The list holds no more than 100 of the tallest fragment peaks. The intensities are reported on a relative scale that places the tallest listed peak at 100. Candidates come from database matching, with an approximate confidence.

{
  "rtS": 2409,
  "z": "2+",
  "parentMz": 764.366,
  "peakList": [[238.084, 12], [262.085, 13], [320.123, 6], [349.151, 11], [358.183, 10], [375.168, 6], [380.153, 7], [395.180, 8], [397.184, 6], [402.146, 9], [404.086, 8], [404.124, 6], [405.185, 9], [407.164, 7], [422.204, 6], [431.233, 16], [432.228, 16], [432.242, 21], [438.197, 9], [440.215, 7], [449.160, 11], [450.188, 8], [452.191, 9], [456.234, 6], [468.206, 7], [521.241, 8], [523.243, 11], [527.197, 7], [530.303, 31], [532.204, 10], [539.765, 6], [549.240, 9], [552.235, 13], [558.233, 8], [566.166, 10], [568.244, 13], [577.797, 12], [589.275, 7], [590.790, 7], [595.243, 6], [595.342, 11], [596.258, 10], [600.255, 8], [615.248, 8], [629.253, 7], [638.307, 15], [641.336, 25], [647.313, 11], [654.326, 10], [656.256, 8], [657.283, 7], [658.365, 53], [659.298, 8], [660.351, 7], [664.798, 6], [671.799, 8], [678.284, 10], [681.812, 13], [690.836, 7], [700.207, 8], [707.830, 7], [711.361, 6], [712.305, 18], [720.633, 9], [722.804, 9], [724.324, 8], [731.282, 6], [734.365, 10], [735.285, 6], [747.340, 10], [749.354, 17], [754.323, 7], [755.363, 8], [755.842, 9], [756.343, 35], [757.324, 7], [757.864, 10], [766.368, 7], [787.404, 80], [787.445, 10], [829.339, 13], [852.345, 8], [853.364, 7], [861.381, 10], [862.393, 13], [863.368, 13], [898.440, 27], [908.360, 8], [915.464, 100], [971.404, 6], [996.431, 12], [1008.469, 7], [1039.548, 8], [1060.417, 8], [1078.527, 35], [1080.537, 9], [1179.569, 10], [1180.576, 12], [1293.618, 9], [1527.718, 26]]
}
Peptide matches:
1. FSNTYQEQVQQR	0.99
Calculated mass: 1526.7114 Da | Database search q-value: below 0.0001 | Protein match: Protein sey1 (sey1, Q9UTE0) | Organism: Schizosaccharomyces pombe | Order taken from the database: Q10-R12
Peak annotations:
- 349.15: b3
- 431.23: y3
- 530.30: y4
- 539.77: y8++
- 595.24: b5-H2O
- 638.31: y10-H2O++
- 641.34: y5-NH3
- 647.31: y10++
- 658.37: y5
- 681.81: y11-H2O++
- 690.84: y11++
- 755.36: precursor-H2O++
- 755.84: precursor-NH3++
- 787.40: y6
- 852.35: b7-H2O
- 898.44: y7-NH3
- 915.46: y7
- 1078.53: y8
- 1179.57: y9
- 1180.58: y9 isotope
- 1293.62: y10
- 1527.72: precursor

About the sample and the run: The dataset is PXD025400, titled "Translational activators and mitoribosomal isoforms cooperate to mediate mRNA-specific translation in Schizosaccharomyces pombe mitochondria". Source species: Schizosaccharomyces pombe 927. The enzyme used for digestion was trypsin. Measurements were performed with timsTOF Pro as the instrument.